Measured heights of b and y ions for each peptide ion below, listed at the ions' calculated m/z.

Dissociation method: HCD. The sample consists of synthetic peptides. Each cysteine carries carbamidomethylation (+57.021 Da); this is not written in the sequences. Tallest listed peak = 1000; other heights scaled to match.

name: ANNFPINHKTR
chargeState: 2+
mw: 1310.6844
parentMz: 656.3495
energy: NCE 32
peaks:
  - [175.119, 62, "y1"]
  - [186.087, 240, "b2"]
  - [276.167, 66, "y2"]
  - [300.130, 238, "b3"]
  - [404.262, 38, "y3"]
  - [433.254, 234, "y7^2"]
  - [447.199, 60, "b4"]
  - [506.788, 87, "y8^2"]
  - [541.320, 64, "y4"]
  - [563.809, 38, "y9^2"]
  - [620.831, 33, "y10^2"]
  - [655.363, 110, "y5"]
  - [768.448, 43, "y6"]
  - [865.500, 1000, "y7"]
  - [1012.569, 98, "y8"]
  - [1126.612, 53, "y9"]

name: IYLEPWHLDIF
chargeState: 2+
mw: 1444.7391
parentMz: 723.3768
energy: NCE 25
peaks:
  - [166.086, 861, "y1"]
  - [277.155, 1000, "b2"]
  - [279.170, 258, "y2"]
  - [390.239, 207, "b3"]
  - [464.240, 80, "y7^2"]
  - [519.281, 123, "b4"]
  - [584.295, 121, "b9^2"]
  - [585.303, 58, "y9^2"]
  - [640.837, 387, "b10^2"]
  - [644.340, 140, "y5"]
  - [927.472, 722, "y7"]
  - [1056.515, 200, "y8"]
  - [1167.583, 275, "b9"]
  - [1169.599, 608, "y9"]
  - [1280.667, 223, "b10"]
  - [1332.662, 138, "y10"]

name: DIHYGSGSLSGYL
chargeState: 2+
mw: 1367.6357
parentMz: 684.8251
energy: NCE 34
peaks:
  - [132.102, 364, "y1"]
  - [229.118, 21, "b2"]
  - [295.165, 479, "y2"]
  - [352.187, 24, "y3"]
  - [366.177, 1000, "b3"]
  - [409.177, 28, "b8^2"]
  - [509.235, 29, "b10^2"]
  - [529.241, 405, "b4"]
  - [537.746, 35, "b11^2"]
  - [552.303, 29, "y5"]
  - [586.262, 155, "b5"]
  - [673.294, 182, "b6"]
  - [730.315, 177, "b7"]
  - [817.348, 625, "b8"]
  - [930.432, 199, "b9"]
  - [1017.464, 169, "b10"]
  - [1074.485, 534, "b11"]
  - [1237.548, 65, "b12"]

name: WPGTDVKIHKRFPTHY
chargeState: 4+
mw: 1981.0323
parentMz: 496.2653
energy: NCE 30
peaks:
  - [182.081, 583, "y1"]
  - [284.139, 18, "b2"]
  - [319.140, 59, "y2"]
  - [362.526, 9, "y8^3"]
  - [400.221, 15, "y9^3"]
  - [410.709, 4, "y6^2"]
  - [420.188, 6, "y3"]
  - [440.251, 8, "b11^3"]
  - [442.919, 39, "y10^3"]
  - [449.245, 17, "b8^2"]
  - [474.756, 32, "y7^2"]
  - [475.942, 416, "y11^3"]
  - [489.274, 6, "b12^3"]
  - [514.284, 32, "y12^3"]
  - [517.241, 13, "y4"]
  - [543.286, 117, "y8^2"]
  - [547.967, 126, "y13^3"]
  - [557.235, 50, "b5"]
  - [566.974, 158, "y14^3"]
  - [599.325, 1000, "y15^3"]
  - [599.828, 174, "y9^2"]
  - [663.875, 89, "y10^2"]
  - [713.409, 57, "y11^2"]
  - [770.923, 33, "y12^2"]
  - [820.410, 12, "y6"]
  - [821.447, 50, "y13^2"]
  - [849.957, 100, "y14^2"]
  - [948.505, 13, "y7"]
  - [1085.564, 8, "y8"]

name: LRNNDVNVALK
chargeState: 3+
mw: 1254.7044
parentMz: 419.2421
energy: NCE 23
peaks:
  - [147.113, 193, "y1"]
  - [260.197, 114, "y2"]
  - [307.156, 713, "b5^2"]
  - [331.234, 289, "y3"]
  - [430.302, 235, "y4"]
  - [498.278, 155, "b4"]
  - [498.765, 61, "b9^2"]
  - [544.345, 1000, "y5"]
  - [555.307, 115, "b10^2"]
  - [613.305, 968, "b5"]
  - [643.414, 178, "y6"]
  - [712.374, 106, "b6"]
  - [826.417, 78, "b7"]

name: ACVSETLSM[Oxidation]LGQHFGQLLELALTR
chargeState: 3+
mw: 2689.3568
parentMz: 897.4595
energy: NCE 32
peaks:
  - [175.119, 187, "y1"]
  - [232.075, 1000, "b2"]
  - [276.167, 63, "y2"]
  - [331.143, 233, "b3"]
  - [389.251, 129, "y3"]
  - [418.175, 35, "b4"]
  - [460.288, 143, "y4"]
  - [573.372, 142, "y5"]
  - [699.399, 172, "y12^2"]
  - [702.414, 179, "y6"]
  - [791.939, 133, "y14^2"]
  - [815.499, 199, "y7"]
  - [848.481, 157, "y15^2"]
  - [921.998, 64, "y16^2"]
  - [928.583, 155, "y8"]
  - [965.514, 482, "y17^2"]
  - [1022.056, 200, "y18^2"]
  - [1056.641, 66, "y9"]
  - [1072.580, 323, "y19^2"]
  - [1113.663, 340, "y10"]
  - [1137.102, 122, "y20^2"]
  - [1180.618, 700, "y21^2"]
  - [1230.152, 269, "y22^2"]
  - [1260.731, 303, "y11"]
  - [1397.790, 228, "y12"]
  - [1582.870, 119, "y14"]

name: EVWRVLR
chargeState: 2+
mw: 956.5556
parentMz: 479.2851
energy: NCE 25
peaks:
  - [175.119, 832, "y1"]
  - [229.118, 97, "b2"]
  - [288.203, 149, "y2"]
  - [365.230, 114, "y5^2"]
  - [387.271, 227, "y3"]
  - [414.764, 1000, "y6^2"]
  - [571.299, 43, "b4"]
  - [670.367, 88, "b5"]
  - [729.452, 33, "y5"]
  - [783.451, 765, "b6"]